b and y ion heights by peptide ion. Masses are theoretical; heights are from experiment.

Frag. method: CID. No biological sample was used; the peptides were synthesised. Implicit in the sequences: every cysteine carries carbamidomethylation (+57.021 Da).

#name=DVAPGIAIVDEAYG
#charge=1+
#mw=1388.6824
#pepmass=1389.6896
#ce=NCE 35
Product m/z, abundance %, annotation
624.3351, 1, b7
737.4192, 7, b8
766.3618, 1, y7
836.4876, 9, b9
837.3989, 3, y8
951.5146, 3, b10
1080.5571, 18, b11
1104.5571, 59, y11
1151.5942, 67, b12
1175.5942, 20, y12
1314.6576, 100, b13
$$$$

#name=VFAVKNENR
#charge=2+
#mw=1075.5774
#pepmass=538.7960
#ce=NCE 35
Product m/z, abundance %, annotation
175.1190, 7, y1
247.1441, 27, b2
273.1759, 3, b5++
289.1619, 24, y2
318.1812, 43, b3
330.1974, 7, b6++
330.6748, 14, y5++
380.2090, 15, y6++
415.7276, 100, y7++
417.2496, 11, b4
418.2045, 9, y3
451.7402, 1, b8++
489.2618, 72, y8++
532.2474, 30, y4
545.3446, 4, b5
659.3875, 6, b6
660.3423, 68, y5
759.4108, 32, y6
788.4301, 21, b7
830.4479, 51, y7
902.4730, 4, b8
977.5163, 2, y8
$$$$

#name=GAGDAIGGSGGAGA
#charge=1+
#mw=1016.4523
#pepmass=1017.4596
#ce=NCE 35
Product m/z, abundance %, annotation
372.1514, 1, b5
476.2100, 12, y7
485.2354, 2, b6
533.2314, 73, y8
542.2569, 7, b7
599.2784, 8, b8
646.3155, 28, y9
686.3104, 16, b9
717.3526, 16, y10
743.3318, 16, b10
800.3533, 12, b11
832.3795, 3, y11
871.3904, 79, b12
889.4010, 44, y12
928.4119, 100, b13
960.4381, 2, y13
$$$$

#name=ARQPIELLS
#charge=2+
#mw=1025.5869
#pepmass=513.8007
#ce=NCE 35
Product m/z, abundance %, annotation
219.1339, 2, y2
227.1321, 2, b4++
356.2041, 1, b3
404.7374, 16, b7++
453.2568, 4, b4
461.2606, 100, y4
566.3409, 3, b5
695.3835, 3, b6
808.4676, 12, b7
$$$$

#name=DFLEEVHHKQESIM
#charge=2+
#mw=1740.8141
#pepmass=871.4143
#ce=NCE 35
Product m/z, abundance %, annotation
263.1026, 2, b2
376.1867, 2, b3
505.2293, 2, b4
568.2802, 2, b9++
607.2756, 2, y5
619.3033, 2, y10++
632.3094, 5, b10++
634.2719, 4, b5
683.8246, 2, y11++
696.8307, 12, b11++
733.3403, 4, b6
735.3705, 7, y6
740.3666, 16, y12++
796.8888, 100, b13++
813.9009, 10, y13++
1007.4581, 9, b8
1009.4884, 12, y8
1108.5568, 4, y9
1135.5531, 8, b9
1237.5994, 3, y10
1366.6420, 2, y11
1392.6543, 1, b11
$$$$

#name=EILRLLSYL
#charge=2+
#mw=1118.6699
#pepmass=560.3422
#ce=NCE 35
Product m/z, abundance %, annotation
243.1339, 4, b2
295.1652, 37, y2
356.2180, 1, b3
382.1973, 64, y3
382.7369, 12, y6++
439.2789, 1, y7++
494.7949, 23, b8++
495.2813, 25, y4
495.8210, 3, y8++
512.3191, 6, b4
608.3654, 10, y5
625.4032, 7, b5
738.4872, 100, b6
764.4665, 11, y6
825.5193, 32, b7
877.5505, 16, y7
988.5826, 22, b8
990.6346, 1, y8
$$$$

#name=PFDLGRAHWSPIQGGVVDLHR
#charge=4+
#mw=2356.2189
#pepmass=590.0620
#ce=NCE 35
Product m/z, abundance %, annotation
175.1190, 3, y1
213.1346, 5, y3++
213.7906, 2, y5+++
245.1284, 5, b2
284.8277, 1, y8+++
312.1779, 8, y2
320.1823, 19, y5++
327.5139, 2, y9+++
343.6847, 2, b6++
360.1554, 8, b3
360.8506, 5, b9+++
365.2086, 2, y10+++
369.7165, 6, y6++
379.2032, 2, b7++
389.8613, 5, b10+++
397.5595, 3, y11+++
398.2272, 6, y7++
422.2122, 15, b11+++
425.2619, 20, y3
426.7379, 14, y8++
447.7327, 5, b8++
459.9069, 7, b12+++
473.2395, 4, b4
488.5966, 6, y13+++
490.7672, 11, y9++
502.5931, 31, b13+++
521.6003, 30, b14+++
530.2609, 4, b5
534.2830, 6, y14+++
540.2889, 95, y4
547.3093, 11, y10++
557.9620, 8, y15+++
573.6302, 18, b16+++
584.2883, 20, b10++
595.8356, 3, y11++
609.9957, 2, y16+++
629.0029, 22, y17+++
632.8147, 5, b11++
639.3573, 73, y5
644.9954, 8, b18+++
666.6975, 19, y18+++
682.6901, 5, b19+++
686.3621, 2, b6
689.3568, 53, b12++
705.0399, 25, y19+++
728.3763, 9, b20+++
732.3913, 8, y13++
738.4257, 12, y6
753.3860, 36, b13++
754.0626, 27, y20+++
757.3992, 10, b7
781.8968, 17, b14++
795.4471, 10, y7
800.9208, 3, y14++
810.4075, 100, b15++
836.4393, 13, y15++
852.4686, 33, y8
859.9417, 71, b16++
894.4581, 4, b8
909.4759, 4, b17++
966.9894, 13, b18++
980.5272, 7, y9
1023.5314, 7, b19++
1080.5374, 2, b9
1167.5695, 2, b10
$$$$

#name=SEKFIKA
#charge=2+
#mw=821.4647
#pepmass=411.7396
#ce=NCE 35
Product m/z, abundance %, annotation
217.0819, 34, b2
218.1499, 27, y2
303.7023, 34, y5++
331.2340, 11, y3
345.1768, 9, b3
367.2158, 35, b6++
368.2236, 22, y6++
478.3024, 44, y4
492.2453, 20, b4
605.3293, 95, b5
606.3973, 100, y5
733.4243, 5, b6
735.4399, 2, y6
$$$$

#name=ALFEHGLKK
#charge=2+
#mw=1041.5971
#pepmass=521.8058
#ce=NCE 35
Product m/z, abundance %, annotation
185.1284, 8, b2
275.2078, 5, y2
291.6897, 3, y5++
332.1969, 7, b3
356.2110, 2, y6++
388.2918, 3, y3
429.7452, 100, y7++
445.3133, 17, y4
448.7531, 2, b8++
461.2395, 6, b4
486.2873, 21, y8++
582.3722, 35, y5
598.2984, 11, b5
655.3198, 6, b6
711.4148, 22, y6
768.4039, 28, b7
858.4832, 45, y7
896.4988, 38, b8
$$$$

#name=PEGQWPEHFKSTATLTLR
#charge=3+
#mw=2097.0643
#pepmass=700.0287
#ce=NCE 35
Product m/z, abundance %, annotation
227.1026, 7, b2
284.1241, 5, b3
288.2030, 4, y2
389.2507, 2, y3
412.1827, 9, b4
431.7533, 2, y8++
481.2118, 6, b8++
495.8008, 6, y9++
502.3347, 3, y4
554.7460, 8, b9++
569.3350, 17, y10++
598.2620, 13, b5
603.3824, 13, y5
618.7935, 25, b10++
637.8644, 18, y11++
662.3094, 12, b11++
674.4196, 9, y6
712.8333, 3, b12++
748.3519, 8, b13++
750.9121, 67, y13++
775.4672, 13, y7
798.8757, 2, b14++
824.3574, 6, b7
843.9517, 29, y14++
855.4177, 5, b15++
862.4993, 35, y8
905.9416, 6, b16++
907.9810, 5, y15++
936.4918, 100, y16++
961.4163, 9, b8
962.4836, 5, b17++
990.5942, 12, y9
1001.0131, 31, y17++
1108.4846, 4, b9
1137.6626, 6, y10
1274.7216, 1, y11
$$$$

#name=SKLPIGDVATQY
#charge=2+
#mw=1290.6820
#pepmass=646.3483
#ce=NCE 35
Product m/z, abundance %, annotation
216.1343, 25, b2
310.1397, 22, y2
329.2183, 39, b3
411.1874, 23, y3
426.2711, 4, b4
441.2582, 4, b9++
482.2245, 27, y4
491.7820, 5, b10++
539.3552, 70, b5
555.8113, 100, b11++
581.2930, 26, y5
596.3766, 12, b6
602.8323, 2, y11++
696.3199, 4, y6
711.4036, 32, b7
753.3414, 43, y7
810.4720, 54, b8
866.4254, 7, y8
881.5091, 47, b9
963.4782, 91, y9
982.5568, 52, b10
1076.5623, 62, y10
1110.6154, 19, b11
$$$$

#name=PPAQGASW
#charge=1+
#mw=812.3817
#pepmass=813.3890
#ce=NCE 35
Product m/z, abundance %, annotation
266.1499, 19, b3
292.1292, 10, y2
363.1663, 5, y3
394.2085, 69, b4
420.1878, 4, y4
451.2299, 18, b5
522.2671, 90, b6
548.2463, 18, y5
609.2991, 93, b7
619.2834, 13, y6
716.3362, 100, y7
$$$$

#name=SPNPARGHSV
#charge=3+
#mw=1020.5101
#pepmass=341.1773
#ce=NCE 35
Product m/z, abundance %, annotation
185.0921, 11, b2
205.1183, 5, y2
312.1666, 100, b6++
313.6721, 1, y6++
362.1985, 20, y7++
409.2068, 7, b8++
419.2199, 77, y8++
452.7228, 9, b9++
467.2249, 6, b5
467.7463, 34, y9++
$$$$

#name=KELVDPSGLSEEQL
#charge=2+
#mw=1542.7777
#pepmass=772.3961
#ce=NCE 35
Product m/z, abundance %, annotation
258.1448, 9, b2
260.1605, 8, y2
371.2289, 8, b3
389.2031, 7, y3
470.2973, 40, b4
513.7769, 2, b10++
518.2457, 3, y4
585.3243, 96, b5
605.2777, 36, y5
642.8195, 6, b12++
682.3770, 4, b6
706.8488, 77, b13++
718.3618, 6, y6
826.4305, 6, b8
862.4153, 2, y8
939.5146, 88, b9
959.4680, 100, y9
1026.5466, 15, b10
1074.4950, 60, y10
1155.5892, 20, b11
1173.5634, 6, y11
1284.6318, 29, b12
1286.6475, 3, y12
$$$$